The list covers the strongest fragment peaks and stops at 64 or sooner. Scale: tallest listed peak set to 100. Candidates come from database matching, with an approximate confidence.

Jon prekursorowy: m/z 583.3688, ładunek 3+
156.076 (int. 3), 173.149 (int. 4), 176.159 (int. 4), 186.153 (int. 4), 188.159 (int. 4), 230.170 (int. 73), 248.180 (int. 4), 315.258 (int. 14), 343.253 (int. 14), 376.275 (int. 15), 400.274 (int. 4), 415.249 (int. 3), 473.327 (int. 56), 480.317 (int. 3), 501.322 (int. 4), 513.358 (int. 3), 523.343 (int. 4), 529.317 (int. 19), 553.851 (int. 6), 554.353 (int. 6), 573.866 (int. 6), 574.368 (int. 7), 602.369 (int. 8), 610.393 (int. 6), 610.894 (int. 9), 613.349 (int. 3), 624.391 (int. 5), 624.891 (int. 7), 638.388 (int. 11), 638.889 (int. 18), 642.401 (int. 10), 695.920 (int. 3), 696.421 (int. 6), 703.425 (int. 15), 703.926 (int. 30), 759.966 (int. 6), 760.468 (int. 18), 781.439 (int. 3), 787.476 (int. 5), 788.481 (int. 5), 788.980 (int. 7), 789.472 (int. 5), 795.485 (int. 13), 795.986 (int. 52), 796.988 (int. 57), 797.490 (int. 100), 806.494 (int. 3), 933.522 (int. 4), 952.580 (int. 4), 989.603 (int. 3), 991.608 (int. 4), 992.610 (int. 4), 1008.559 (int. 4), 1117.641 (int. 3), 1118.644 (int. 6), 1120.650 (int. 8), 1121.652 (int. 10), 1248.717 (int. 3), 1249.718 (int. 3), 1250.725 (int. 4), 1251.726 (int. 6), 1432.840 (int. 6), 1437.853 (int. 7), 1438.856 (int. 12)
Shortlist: {"[TMT6plex]-IGEIFK[TMT6plex]EPK[TMT6plex]": 0.99}
Error: -0.4 ppm; Cleavages seen: 8 of 8; From protein: 26S proteasome non-ATPase regulatory subunit 2 (Rpn1, Q9VW54); Organism: Drosophila melanogaster; Measured neutral mass: 1747.085 Da; Order not fixed by the main ion series: none
Peaks accounted for:
230.170: intact tag
315.258: a1
343.253: b1
376.275: y1
400.274: b2
473.327: y2
480.317: y4++
501.322: a3
529.317: b3
553.851: y5++
554.353: y5++ 13C
573.866: b6++
574.368: b6++ 13C
602.369: y3
610.393: y6++
624.391: b4-H2O
638.388: b7++
642.401: b4
703.425: y8++
789.472: b5

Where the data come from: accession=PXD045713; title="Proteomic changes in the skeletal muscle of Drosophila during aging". The origin of the sample is Drosophila melanogaster. Experimental condition: run type: fraction series; strain: w1118; material: thorax (skeletal muscle), male; mixed conditions: age 1 week and 8 weeks; fraction: 5. Digestion of the proteins employed trypsin. Run on Orbitrap Fusion, fragmented with HCD.